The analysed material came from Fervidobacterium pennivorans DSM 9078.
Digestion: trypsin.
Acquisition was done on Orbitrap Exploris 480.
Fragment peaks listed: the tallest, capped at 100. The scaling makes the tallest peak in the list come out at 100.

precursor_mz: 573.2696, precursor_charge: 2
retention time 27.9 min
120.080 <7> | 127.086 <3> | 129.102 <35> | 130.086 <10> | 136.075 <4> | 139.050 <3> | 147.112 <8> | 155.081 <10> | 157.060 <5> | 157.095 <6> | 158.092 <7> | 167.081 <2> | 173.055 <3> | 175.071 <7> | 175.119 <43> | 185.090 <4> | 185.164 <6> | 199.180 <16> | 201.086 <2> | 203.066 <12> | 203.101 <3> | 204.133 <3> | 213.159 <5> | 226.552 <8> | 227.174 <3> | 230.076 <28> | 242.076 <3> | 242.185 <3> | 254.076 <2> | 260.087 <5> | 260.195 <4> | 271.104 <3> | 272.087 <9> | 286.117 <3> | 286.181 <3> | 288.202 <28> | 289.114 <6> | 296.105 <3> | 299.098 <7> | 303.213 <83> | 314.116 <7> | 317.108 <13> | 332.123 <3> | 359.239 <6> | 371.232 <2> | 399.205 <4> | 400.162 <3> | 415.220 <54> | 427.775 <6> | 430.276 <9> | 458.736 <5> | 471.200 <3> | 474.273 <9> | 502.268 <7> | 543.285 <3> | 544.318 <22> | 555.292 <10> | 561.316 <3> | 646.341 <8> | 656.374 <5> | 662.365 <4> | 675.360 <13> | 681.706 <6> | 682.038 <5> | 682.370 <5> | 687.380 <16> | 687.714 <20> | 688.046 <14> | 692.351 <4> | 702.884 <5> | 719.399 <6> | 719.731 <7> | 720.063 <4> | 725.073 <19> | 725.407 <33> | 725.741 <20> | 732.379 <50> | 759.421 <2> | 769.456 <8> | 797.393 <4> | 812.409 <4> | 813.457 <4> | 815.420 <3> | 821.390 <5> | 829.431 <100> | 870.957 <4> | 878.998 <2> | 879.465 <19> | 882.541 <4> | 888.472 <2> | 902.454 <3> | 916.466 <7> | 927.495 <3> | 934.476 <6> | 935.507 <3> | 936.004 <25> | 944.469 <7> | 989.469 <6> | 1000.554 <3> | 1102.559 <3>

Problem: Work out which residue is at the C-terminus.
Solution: That is arginine (R).

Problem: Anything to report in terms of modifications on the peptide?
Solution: Modifications to report: none.

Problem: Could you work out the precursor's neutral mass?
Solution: A neutral mass of 1144.525 Da follows from (m/z − 1.00728) × 2.

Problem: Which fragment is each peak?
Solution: 158.092 y1-NH3 | 175.119 y1 | 230.076 b3 | 242.076 int GDS-H2O | 260.087 int GDS | 288.202 y2 | 289.114 a4 | 299.098 b4-H2O | 317.108 b4 | 359.239 y3 | 400.162 int PGMN | 415.220 y8++ | 430.276 y4 | 458.736 y9++ | 471.200 int PGMNA | 544.318 y5 | 675.360 y6 | 732.379 y7 | 812.409 y8-NH3 | 829.431 y8 | 916.466 y9

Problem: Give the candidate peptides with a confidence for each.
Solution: GGDSPGMNAAIR
Certainty: 99%
Competing matches: none found